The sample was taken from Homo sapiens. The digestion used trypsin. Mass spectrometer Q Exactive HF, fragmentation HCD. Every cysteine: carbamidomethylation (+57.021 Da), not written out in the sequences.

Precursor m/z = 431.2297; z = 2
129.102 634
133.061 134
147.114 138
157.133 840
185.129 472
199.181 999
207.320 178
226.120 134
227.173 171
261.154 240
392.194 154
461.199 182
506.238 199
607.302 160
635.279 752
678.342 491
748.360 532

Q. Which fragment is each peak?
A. y1 147.114 | y2 261.154 | y3 392.194 | y4 506.238 | y5 635.279 | y6 748.360 | b2 227.173 | y1-H2O 129.102 | a2 199.181

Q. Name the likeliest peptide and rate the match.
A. LLENMNK (99%)

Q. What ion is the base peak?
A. You are looking at a2 at m/z 199.181, which corresponds to the first 2 residues (LL), charge 1+, minus CO.